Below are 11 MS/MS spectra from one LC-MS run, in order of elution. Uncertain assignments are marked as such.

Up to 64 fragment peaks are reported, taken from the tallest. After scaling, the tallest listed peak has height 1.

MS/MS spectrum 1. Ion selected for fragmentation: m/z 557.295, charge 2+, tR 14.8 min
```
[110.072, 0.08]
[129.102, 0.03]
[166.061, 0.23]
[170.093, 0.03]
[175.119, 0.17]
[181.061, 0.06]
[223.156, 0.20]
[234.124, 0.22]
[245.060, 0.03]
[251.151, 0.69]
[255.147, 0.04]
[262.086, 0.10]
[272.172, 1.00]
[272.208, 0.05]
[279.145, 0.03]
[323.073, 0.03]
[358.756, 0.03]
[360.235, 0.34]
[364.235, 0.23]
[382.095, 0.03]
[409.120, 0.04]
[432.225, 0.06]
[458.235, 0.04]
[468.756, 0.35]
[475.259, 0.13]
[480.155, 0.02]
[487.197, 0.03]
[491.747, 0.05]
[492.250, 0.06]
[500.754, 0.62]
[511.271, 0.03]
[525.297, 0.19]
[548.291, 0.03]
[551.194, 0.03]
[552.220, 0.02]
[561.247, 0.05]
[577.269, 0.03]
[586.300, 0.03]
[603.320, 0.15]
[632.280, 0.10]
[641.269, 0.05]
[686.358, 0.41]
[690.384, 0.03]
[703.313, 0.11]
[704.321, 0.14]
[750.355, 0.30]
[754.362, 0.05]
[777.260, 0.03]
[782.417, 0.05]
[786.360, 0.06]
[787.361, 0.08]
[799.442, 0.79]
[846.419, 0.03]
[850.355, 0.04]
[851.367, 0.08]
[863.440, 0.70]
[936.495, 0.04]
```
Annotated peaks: 175.119 y1, 360.235 y3, 475.259 y4, 603.320 y5, 750.355 y6, 863.440 y7, 432.225 y7++, 500.754 y8++, 251.151 b2, 364.235 b3, 511.271 b4, 754.362 b6, 458.235 y4-NH3, 586.300 y5-NH3, 686.358 y6-CH4SO, 799.442 y7-CH4SO, 846.419 y7-NH3, 468.756 y8-CH4SO++, 223.156 a2, 525.297 precursor-CH4SO++, 548.291 precursor-H2O++, 110.072 immonium H
Potential peptides:
- IHLM(ox)QN(deam)GKR (0.99)
Intensity explained: 65%; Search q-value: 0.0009; Measured neutral mass: 1112.575 Da; Order not shown by the fragments: G7-K8

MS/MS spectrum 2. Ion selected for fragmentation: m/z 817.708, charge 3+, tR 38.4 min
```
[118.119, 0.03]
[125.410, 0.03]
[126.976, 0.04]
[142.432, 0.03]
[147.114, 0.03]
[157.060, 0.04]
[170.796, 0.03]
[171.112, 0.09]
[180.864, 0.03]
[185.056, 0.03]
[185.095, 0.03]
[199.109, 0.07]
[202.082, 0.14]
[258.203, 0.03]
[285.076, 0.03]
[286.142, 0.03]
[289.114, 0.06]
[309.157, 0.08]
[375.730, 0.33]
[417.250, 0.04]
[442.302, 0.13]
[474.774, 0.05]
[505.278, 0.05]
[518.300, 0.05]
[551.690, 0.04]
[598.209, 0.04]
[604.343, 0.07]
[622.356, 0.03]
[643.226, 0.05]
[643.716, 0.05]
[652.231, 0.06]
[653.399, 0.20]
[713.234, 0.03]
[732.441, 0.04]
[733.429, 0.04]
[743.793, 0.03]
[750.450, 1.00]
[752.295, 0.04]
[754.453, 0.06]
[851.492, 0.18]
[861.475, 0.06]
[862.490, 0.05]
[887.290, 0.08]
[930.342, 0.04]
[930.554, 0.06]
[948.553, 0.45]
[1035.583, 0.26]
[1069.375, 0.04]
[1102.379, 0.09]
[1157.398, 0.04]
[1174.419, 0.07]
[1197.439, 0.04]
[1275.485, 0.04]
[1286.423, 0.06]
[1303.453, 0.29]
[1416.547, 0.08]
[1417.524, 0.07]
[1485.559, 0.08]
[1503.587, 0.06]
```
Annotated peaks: -
Potential peptides: no confident match
Measured neutral mass: 2450.102 Da

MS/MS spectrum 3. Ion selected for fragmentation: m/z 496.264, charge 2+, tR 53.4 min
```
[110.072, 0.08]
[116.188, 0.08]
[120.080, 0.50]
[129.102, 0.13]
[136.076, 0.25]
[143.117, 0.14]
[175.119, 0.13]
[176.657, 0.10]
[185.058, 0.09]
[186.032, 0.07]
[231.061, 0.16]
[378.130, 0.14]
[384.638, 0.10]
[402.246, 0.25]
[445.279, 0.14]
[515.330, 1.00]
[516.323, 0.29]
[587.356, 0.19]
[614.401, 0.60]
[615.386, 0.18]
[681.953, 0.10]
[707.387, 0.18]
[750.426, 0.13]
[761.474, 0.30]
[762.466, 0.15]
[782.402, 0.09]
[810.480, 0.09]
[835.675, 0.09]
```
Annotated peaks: 175.119 y1, 402.246 y3, 515.330 y4, 614.401 y5, 761.474 y6, 231.061 b2, 378.130 b3, 120.080 immonium F
Potential peptides:
- DDFVLVQR (0.99)
Intensity explained: 54%; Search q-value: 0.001; Protein's organism: Rattus norvegicus; Measured neutral mass: 990.513 Da; Order not shown by the fragments: V6-Q7

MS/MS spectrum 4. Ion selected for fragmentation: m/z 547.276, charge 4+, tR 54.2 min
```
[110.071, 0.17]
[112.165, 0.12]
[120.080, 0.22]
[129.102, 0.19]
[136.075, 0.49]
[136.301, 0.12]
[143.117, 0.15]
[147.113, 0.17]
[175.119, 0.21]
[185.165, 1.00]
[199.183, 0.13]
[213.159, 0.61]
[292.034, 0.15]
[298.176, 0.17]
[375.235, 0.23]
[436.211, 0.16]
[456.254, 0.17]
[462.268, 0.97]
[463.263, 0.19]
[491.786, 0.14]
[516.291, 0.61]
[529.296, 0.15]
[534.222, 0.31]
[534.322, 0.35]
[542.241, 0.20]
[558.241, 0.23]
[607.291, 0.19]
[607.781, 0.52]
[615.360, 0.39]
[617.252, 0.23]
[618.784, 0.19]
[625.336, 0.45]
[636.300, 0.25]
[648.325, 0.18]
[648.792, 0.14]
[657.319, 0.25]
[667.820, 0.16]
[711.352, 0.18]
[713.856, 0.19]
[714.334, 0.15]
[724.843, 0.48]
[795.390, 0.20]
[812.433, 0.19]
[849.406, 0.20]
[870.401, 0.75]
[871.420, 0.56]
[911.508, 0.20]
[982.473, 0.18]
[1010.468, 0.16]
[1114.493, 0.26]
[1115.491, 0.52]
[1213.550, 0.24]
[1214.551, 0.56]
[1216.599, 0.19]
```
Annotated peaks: 175.119 y1, 375.235 y3, 462.268 y4, 625.336 y5, 542.241 b4, 1010.468 b8, 667.820 b11++, 724.843 b12++, 110.071 immonium H, 136.075 immonium Y
Potential peptides:
- W(diox)SVHIAM(ox)HPQVNIYSVTR (0.35)
Measured neutral mass: 2185.075 Da

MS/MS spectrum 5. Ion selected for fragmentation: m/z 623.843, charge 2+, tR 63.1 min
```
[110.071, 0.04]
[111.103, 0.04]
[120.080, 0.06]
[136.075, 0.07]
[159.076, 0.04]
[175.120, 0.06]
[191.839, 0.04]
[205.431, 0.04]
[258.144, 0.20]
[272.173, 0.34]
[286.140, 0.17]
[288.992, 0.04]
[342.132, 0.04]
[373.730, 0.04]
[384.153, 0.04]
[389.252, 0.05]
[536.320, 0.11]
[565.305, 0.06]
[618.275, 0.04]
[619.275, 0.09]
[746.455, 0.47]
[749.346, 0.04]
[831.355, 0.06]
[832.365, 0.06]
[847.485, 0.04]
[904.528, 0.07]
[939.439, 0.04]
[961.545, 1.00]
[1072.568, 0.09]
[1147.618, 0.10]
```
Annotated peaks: 175.120 y1, 389.252 y3, 536.320 y4, 746.455 y6, 373.730 y6++, 904.528 y8, 961.545 y9, 1147.618 y10, 286.140 b2, 1072.568 b10, 565.305 y10-H2O++, 258.144 a2, 159.076 GT internal, 120.080 immonium F
Potential peptides:
- VE(cam)GGTPLFTLR (0.60)
- (cam)-VEGGTPLFTLR (0.10)
Localization is not certain.
Measured neutral mass: 1245.671 Da

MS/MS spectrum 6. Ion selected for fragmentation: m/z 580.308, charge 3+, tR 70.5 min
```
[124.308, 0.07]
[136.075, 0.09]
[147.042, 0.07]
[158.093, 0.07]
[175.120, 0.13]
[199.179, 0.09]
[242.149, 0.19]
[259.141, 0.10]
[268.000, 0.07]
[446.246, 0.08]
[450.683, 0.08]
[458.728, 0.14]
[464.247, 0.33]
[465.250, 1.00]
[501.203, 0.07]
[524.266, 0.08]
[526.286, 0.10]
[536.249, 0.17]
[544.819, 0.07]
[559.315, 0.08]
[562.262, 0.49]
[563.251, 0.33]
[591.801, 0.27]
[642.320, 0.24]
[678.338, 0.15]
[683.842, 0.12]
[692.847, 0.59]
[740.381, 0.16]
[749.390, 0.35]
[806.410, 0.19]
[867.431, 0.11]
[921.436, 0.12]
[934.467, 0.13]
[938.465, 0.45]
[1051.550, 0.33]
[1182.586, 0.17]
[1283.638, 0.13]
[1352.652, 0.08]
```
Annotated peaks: 867.431 y8, 938.465 y9, 1051.550 y10, 526.286 y10++, 1182.586 y11, 591.801 y11++, 1283.638 y12, 642.320 y12++, 692.847 y13++, 749.390 y14++, 242.149 b3, 921.436 y9-NH3, 683.842 y13-H2O++, 740.381 y14-H2O++
Potential peptides:
- GAILTTMLATRN(deam)FSGGK (0.80)
Measured neutral mass: 1737.902 Da

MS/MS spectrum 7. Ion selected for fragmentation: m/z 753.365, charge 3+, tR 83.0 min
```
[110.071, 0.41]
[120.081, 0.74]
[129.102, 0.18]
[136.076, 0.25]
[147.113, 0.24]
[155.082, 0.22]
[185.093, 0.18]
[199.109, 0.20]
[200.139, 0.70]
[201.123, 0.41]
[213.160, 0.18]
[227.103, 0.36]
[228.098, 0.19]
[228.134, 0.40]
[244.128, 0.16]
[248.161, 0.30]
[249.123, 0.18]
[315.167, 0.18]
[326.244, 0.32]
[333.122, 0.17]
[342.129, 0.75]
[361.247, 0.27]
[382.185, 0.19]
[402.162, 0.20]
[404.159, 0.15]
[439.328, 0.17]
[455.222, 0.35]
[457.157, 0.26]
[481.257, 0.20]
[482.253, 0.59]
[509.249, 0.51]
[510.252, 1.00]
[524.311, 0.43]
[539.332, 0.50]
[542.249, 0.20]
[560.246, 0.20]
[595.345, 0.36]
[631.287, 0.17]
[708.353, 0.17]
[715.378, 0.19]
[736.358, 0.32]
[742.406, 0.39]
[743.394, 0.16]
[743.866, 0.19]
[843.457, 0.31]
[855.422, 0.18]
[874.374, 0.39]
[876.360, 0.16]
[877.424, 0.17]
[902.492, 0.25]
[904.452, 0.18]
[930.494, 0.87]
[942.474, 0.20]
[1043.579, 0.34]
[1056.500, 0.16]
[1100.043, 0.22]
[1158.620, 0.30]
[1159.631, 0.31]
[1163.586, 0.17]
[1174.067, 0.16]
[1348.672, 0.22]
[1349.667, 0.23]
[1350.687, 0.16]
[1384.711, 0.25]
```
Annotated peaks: 147.113 y1, 248.161 y2, 361.247 y3, 524.311 y4, 595.345 y5, 742.406 y6, 843.457 y7, 930.494 y8, 1043.579 y9, 1158.620 y10, 1384.711 y12, 228.134 b2, 315.167 b3, 560.246 b5, 631.287 b6, 874.374 b8, 129.102 y1-H2O, 200.139 a2, 333.122 SC(pam)A internal, 342.129 DPE internal, 404.159 SC(pam)AA internal, 457.157 DPED internal, 542.249 PEDLS internal, 120.081 immonium F, 136.076 immonium Y, 1159.631 y10 iso1
Potential peptides:
- NISC(pam)AAQDPEDLSTFAYITK (0.40)
Measured neutral mass: 2257.073 Da

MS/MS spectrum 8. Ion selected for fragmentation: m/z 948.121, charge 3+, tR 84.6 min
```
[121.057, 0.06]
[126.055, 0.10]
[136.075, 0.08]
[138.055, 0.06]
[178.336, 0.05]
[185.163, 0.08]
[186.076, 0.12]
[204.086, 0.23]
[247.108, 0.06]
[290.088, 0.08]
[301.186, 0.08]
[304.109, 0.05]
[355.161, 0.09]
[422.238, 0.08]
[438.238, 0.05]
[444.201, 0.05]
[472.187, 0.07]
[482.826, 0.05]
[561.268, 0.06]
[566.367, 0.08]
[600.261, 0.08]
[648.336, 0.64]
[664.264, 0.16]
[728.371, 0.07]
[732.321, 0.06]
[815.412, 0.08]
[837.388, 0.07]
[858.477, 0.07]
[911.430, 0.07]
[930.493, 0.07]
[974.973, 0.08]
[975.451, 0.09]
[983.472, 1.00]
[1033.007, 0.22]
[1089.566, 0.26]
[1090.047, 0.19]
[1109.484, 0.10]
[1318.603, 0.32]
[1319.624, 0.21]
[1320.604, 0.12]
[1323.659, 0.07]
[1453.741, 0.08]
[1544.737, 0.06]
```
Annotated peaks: 422.238 y3, 648.336 y5, 858.477 y7, 1453.741 y11, 983.472 y16++, 1033.007 y17++, 1089.566 y18++, 304.109 b3, 664.264 b6, 974.973 y16-NH3++, 600.261 b6-CH4SO, 355.161 PEQ internal, 136.075 immonium Y
Potential peptides:
- SSEM(ox)NVLVPQGDDYREFPIPEQFK with an M+1 precursor (0.90)
Intensity explained: 50%; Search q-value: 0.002; Protein's organism: Rattus norvegicus; Measured neutral mass: 2841.341 Da (M+1 peak); Order not shown by the fragments: S1-E3, M4-V6, P9-D13, Y14-F17, P18-I19, P20-E21, Q22-K24

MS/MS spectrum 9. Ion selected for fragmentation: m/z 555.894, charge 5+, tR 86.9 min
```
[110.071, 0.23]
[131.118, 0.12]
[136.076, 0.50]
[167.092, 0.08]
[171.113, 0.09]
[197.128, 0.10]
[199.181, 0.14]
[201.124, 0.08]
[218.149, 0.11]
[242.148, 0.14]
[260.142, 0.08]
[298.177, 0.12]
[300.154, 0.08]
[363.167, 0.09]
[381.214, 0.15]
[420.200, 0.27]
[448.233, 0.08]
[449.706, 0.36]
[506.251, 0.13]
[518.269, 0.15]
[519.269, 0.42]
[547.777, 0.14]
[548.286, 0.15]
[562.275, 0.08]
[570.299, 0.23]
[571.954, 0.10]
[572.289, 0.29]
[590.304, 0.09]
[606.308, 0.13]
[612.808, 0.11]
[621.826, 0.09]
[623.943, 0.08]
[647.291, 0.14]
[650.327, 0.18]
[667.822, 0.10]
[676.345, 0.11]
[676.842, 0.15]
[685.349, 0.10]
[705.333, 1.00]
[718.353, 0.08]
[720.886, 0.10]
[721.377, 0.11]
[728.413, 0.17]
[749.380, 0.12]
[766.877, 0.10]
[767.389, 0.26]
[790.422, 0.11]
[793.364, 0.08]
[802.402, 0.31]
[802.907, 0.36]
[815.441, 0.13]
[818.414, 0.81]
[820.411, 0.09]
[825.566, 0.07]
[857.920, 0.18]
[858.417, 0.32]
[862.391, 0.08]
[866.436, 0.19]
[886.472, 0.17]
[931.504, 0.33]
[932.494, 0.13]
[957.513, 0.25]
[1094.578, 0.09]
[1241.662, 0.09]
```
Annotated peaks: 218.149 y2, 381.214 y3, 518.269 y4, 728.413 y6, 815.441 y7, 886.472 y8, 957.513 y9, 1094.578 y10, 1241.662 y11, 685.349 y12++, 766.877 y13++, 802.402 y14++, 866.436 y15++, 420.200 b4, 519.269 b5, 260.142 b5++, 590.304 b6, 705.333 b7, 818.414 b8, 931.504 b9, 201.124 y2-NH3, 612.808 y11-NH3++, 676.345 y12-H2O++, 676.842 y12-NH3++, 857.920 y15-NH3++, 572.289 b6-H2O, 167.092 a1, 790.422 a8, 171.113 AV internal, 298.177 SPL internal, 300.154 ADL internal, 363.167 QAY internal, 110.071 immonium H, 136.076 immonium Y, 802.907 y14++ iso1, 858.417 y15-NH3++ iso1
Potential peptides:
- (cam)-HGPAVADLLLQAYQFHAASPLHYAK (0.60)
- H(cam)GPAVADLLLQAYQFHAASPLHYAK (0.10)
Localization is not certain.
Measured neutral mass: 2774.434 Da

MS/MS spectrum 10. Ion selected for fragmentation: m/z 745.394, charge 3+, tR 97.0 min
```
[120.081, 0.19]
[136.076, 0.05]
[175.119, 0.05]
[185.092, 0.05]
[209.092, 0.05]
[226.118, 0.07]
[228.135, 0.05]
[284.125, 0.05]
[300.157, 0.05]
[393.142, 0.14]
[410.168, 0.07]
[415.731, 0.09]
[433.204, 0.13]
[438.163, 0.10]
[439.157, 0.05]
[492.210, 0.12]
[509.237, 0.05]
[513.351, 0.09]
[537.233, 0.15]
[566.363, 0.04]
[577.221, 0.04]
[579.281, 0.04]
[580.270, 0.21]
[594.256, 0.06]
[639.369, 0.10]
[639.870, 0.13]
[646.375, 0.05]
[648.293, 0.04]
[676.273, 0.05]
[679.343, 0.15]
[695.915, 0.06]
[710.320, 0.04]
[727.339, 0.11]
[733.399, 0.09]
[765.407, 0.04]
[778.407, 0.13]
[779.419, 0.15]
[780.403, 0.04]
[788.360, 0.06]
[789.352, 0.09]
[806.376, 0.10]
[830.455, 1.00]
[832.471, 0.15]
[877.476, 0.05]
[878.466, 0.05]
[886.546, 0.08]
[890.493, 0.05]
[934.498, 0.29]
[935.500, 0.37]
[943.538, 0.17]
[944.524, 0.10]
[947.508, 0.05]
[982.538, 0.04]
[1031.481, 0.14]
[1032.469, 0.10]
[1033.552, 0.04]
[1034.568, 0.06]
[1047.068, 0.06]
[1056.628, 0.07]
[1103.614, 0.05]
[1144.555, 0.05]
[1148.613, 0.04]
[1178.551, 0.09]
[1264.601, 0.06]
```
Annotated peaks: 175.119 y1, 646.375 y5, 733.399 y6, 830.455 y7, 415.731 y7++, 943.538 y8, 1056.628 y9, 779.419 y13++, 806.376 b8, 1031.481 b10, 1178.551 b11, 878.466 y15-NH3++, 788.360 b8-H2O, 789.352 b8-NH3, 120.081 immonium F, 136.076 immonium Y
Potential peptides:
- LGYAGNTEPQFIIPSC(pam)IAIR (0.35)
Measured neutral mass: 2233.160 Da

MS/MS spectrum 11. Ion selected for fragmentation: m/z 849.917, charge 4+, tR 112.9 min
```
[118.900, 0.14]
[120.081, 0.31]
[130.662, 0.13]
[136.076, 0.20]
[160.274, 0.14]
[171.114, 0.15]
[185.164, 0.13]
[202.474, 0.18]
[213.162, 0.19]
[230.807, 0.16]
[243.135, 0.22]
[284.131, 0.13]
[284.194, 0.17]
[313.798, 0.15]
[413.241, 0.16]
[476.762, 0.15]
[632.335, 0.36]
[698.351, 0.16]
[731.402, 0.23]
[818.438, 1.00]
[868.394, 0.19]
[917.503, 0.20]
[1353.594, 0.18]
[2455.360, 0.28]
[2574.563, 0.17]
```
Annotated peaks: 632.335 y6, 731.402 y7, 818.438 y8, 917.503 y9, 171.114 b2, 284.194 b3, 413.241 b4, 243.135 LE internal
Potential peptides:
- GLLEPQIDDPDSNLEEVIDEADAVSVNNLGSK with an M+1 precursor (0.60)
Measured neutral mass: 3395.639 Da (M+1 peak)

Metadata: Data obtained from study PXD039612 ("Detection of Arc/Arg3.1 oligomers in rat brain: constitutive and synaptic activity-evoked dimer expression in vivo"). The sample under study is from Rattus norvegicus. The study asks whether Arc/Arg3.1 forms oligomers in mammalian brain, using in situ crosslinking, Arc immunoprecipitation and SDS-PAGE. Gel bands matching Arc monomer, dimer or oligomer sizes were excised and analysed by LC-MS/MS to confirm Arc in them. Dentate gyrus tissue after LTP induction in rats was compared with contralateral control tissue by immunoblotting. Proteolysis: trypsin. Fragmentation was carried out by HCD, with Orbitrap Exploris 480 as the instrument.